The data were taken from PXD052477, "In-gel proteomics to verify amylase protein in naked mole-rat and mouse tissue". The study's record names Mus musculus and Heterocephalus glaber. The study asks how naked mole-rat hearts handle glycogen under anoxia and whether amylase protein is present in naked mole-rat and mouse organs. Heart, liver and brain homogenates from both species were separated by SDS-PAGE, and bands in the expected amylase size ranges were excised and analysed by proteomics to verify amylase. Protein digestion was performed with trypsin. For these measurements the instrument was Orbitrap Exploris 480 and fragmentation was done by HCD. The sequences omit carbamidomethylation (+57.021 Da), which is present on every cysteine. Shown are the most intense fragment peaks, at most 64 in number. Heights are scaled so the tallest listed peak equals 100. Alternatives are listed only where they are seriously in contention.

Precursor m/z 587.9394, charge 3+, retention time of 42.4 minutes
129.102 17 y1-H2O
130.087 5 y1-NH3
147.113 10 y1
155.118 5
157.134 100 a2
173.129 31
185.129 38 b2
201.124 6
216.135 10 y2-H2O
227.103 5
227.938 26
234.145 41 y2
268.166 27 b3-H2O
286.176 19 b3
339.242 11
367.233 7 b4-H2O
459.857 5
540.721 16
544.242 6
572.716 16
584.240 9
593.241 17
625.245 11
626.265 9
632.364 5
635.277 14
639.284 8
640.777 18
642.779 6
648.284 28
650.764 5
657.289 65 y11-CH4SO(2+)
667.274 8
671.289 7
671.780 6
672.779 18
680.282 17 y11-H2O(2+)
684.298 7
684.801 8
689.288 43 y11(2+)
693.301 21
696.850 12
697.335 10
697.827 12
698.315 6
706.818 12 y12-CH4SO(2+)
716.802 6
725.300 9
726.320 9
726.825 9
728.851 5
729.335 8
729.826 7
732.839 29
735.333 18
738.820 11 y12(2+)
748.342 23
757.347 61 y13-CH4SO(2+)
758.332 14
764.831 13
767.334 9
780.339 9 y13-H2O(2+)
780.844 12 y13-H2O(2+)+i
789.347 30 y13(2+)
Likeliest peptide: ALTVPELTQQM(ox)FDSK and a calcium ion in place of two protons (+37.947 Da), position not fixed by the fragments
Reliability: possible
Precursor neutral mass: 1760.796 Da